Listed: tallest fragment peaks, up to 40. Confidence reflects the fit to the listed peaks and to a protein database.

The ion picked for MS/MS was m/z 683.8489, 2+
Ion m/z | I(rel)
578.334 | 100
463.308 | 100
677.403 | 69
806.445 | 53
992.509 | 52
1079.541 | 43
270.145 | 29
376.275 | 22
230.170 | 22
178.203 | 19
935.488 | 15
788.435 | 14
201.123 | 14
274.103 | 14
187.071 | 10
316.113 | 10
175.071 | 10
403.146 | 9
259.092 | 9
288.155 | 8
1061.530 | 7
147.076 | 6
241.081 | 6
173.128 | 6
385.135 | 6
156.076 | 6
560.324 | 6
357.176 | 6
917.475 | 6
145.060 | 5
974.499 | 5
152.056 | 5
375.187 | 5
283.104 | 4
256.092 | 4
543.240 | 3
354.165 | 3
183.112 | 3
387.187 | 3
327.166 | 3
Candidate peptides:
  SSLSGEEVDSK[TMT6plex] | almost certain
Molecular formula: C53[13C]4H96N13[15N]O24
Monoisotopic mass: 1365.6826 Da
Mass error: +0.4 ppm
Share of listed intensity explained: 94%
Bonds covered: 9 of 10
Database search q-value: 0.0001
From protein: Cysteine--tRNA ligase, cytoplasmic (Cars1, Q9ER72)
Residues: 255-265
Fragment ions: 376.275 (y1); 463.308 (y2); 578.334 (y3); 677.403 (y4); 806.445 (y5); 935.488 (y6); 992.509 (y7); 1079.541 (y8); 175.071 (b2); 288.155 (b3); 375.187 (b4); 560.324 (y3-18); 788.435 (y5-18); 917.475 (y6-18); 974.499 (y7-18); 1061.530 (y8-18); 270.145 (b3-18); 357.176 (b4-18); 543.240 (b6-18); 147.076 (a2); 145.060 (internal SG); 173.128 (internal SL-28); 183.112 (internal SL-18); 187.071 (internal GE); 201.123 (internal SL); 241.081 (internal EE-18); 256.092 (internal SGE-18); 259.092 (internal EE); 274.103 (internal SGE); 316.113 (internal GEE); 387.187 (internal LSGE); 403.146 (internal SGEE); 230.170 (intact tag)

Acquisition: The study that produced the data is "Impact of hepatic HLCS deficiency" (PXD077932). Taxonomy: Mus musculus. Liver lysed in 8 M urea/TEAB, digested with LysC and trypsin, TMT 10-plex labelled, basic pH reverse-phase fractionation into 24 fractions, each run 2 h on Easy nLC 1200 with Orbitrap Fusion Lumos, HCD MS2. Enzyme: trypsin. For these measurements the instrument was Orbitrap Fusion Lumos and fragmentation was done by HCD.